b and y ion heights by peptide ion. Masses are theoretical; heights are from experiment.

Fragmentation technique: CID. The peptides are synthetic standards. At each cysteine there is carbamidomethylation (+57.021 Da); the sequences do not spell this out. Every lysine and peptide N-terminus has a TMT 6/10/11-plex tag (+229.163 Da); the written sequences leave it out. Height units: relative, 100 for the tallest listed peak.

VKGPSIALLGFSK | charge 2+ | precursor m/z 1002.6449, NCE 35
838.529  100 (y12²⁺)
1337.892  87 (b9)
1318.793  84 (y11)
667.398  70 (y4)
686.497  57 (b2)
964.603  55 (y7)
1224.808  54 (b8)
780.482  45 (y5)
743.518  44 (b3)
893.566  42 (y6)
1676.051  39 (y12)
1261.772  38 (y10)
376.276  35 (y1)
463.308  31 (y2)
1040.687  29 (b6)
1111.724  28 (b7)
1541.982  28 (b11)
610.376  25 (y3)
927.603  25 (b5)
1394.914  20 (b10)
556.366  18 (b7²⁺)
815.011  18 (b12²⁺)
1629.014  18 (b12)
1077.687  15 (y8)
669.450  14 (b9²⁺)
612.908  13 (b8²⁺)
329.239  11 (b1)
697.960  7 (b10²⁺)
520.847  5 (b6²⁺)
659.900  5 (y11²⁺)
447.287  4 (y6²⁺)
631.390  4 (y10²⁺)
771.495  2 (b11²⁺)
1164.719  1 (y9)

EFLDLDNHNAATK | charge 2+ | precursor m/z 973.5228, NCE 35
734.392  100 (b4)
1212.653  47 (y9)
962.503  39 (b6)
984.542  39 (y7)
619.398  31 (y4)
1213.605  31 (b8)
733.441  27 (y5)
735.365  24 (b11²⁺)
1327.680  23 (y10)
1099.569  17 (y8)
477.323  16 (y2)
870.500  16 (y6)
506.281  15 (b2)
1076.546  15 (b7)
548.361  14 (y3)
847.476  13 (b5)
359.213  12 (b1)
376.276  12 (y1)
794.420  8 (y12²⁺)
1398.685  8 (b10)
1469.722  8 (b11)
1587.833  7 (y12)
1440.764  5 (y11)
1570.770  4 (b12)
664.344  3 (y10²⁺)
699.846  3 (b10²⁺)
785.889  3 (b12²⁺)
607.306  1 (b8²⁺)
720.886  1 (y11²⁺)

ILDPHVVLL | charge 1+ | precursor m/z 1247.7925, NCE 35
571.365  100 (b3)
1116.698  79 (b8)
1003.614  65 (b7)
904.545  50 (b6)
677.434  24 (y6)
805.477  21 (b5)
456.338  3 (b2)
905.545  3 (y8)
792.461  2 (y7)
580.382  1 (y5)
668.418  1 (b4)

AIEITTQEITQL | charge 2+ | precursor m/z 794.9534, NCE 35
656.418  100 (b4)
757.466  63 (b5)
1228.699  41 (b9)
1115.615  32 (b8)
986.572  22 (b7)
1329.746  19 (b10)
858.513  16 (b6)
361.208  15 (y3)
731.393  14 (y6)
933.489  11 (y8)
603.335  8 (y5)
543.334  6 (b3)
301.207  5 (b1)
474.292  5 (y4)
414.291  4 (b2)
832.441  4 (y7)
260.160  3 (y2)
1046.573  3 (y9)
1175.615  2 (y10)
1288.699  2 (y11)

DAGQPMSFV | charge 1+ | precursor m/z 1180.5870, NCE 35
601.314  100 (b4)
1063.508  50 (b8)
916.440  40 (b7)
829.408  33 (b6)
473.256  12 (b3)
698.367  9 (b5)
416.234  8 (b2)
580.280  8 (y5)
345.197  6 (b1)
836.397  2 (y8)

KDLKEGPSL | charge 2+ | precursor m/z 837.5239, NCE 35
651.423  100 (b5²⁺)
702.455  65 (b2)
972.593  51 (y7)
815.539  44 (b3)
587.428  35 (b1)
679.934  31 (b6²⁺)
771.977  28 (b8²⁺)
1087.620  12 (y8)
859.509  8 (y6)
728.461  7 (b7²⁺)
1172.797  2 (b4)
1301.840  2 (b5)
1358.861  2 (b6)

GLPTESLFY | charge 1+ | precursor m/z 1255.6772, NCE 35
1074.603  100 (b8)
927.535  37 (b7)
727.419  22 (b5)
814.451  21 (b6)
400.276  9 (b2)
856.409  6 (y7)
442.234  4 (y3)
598.376  4 (b4)
529.266  3 (y4)
969.493  3 (y8)
759.356  2 (y6)